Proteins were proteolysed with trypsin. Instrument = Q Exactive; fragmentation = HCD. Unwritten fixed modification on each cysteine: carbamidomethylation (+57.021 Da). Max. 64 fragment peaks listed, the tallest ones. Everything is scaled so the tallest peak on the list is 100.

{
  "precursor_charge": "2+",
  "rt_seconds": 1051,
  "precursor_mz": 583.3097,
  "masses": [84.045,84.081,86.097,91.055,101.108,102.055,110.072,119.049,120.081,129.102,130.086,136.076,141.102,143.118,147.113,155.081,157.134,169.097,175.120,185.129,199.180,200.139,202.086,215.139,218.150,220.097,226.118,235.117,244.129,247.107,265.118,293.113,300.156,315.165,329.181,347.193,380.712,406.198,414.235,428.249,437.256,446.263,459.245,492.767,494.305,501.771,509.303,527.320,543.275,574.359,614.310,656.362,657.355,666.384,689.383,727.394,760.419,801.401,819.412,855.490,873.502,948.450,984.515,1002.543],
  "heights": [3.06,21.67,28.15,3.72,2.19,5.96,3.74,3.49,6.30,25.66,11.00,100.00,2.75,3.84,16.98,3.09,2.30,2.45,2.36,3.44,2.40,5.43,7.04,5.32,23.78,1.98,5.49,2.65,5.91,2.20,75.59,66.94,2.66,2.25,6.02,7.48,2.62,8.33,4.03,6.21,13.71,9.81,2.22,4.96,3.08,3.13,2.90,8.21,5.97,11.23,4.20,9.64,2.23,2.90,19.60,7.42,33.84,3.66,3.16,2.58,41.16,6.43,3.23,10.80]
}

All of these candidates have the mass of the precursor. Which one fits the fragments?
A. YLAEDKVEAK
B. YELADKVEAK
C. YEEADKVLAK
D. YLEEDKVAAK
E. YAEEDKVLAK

B fits best.

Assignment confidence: confident, 99%
Peak assignments: 84.045 [Imm-E-H2O], 84.081 [Imm-K-NH3], 86.097 [Imm-L/I], 101.108 [Imm-K], 102.055 [Imm-E], 129.102 [y(1)-H2O+], 130.086 [y(1)-NH3+], 136.076 [Imm-Y], 147.113 [y(1)+], 157.134 [int LA-CO], 185.129 [int LA], 200.139 [y(2)-H2O+], 218.150 [y(2)+], 244.129 [int DK], 265.118 [a(2)+], 293.113 [b(2)+], 300.156 [int LAD], 315.165 [int ADK], 329.181 [y(3)-H2O+], 347.193 [y(3)+], 380.712 [y(7)++], 406.198 [b(3)+], 414.235 [int ADKV], 428.249 [y(4)-H2O+], 437.256 [y(8)++], 446.263 [y(4)+], 492.767 [y(9)-H2O++], 501.771 [y(9)++], 574.359 [y(5)+], 689.383 [y(6)+], 760.419 [y(7)+], 855.490 [y(8)-H2O+], 873.502 [y(8)+], 1002.543 [y(9)+]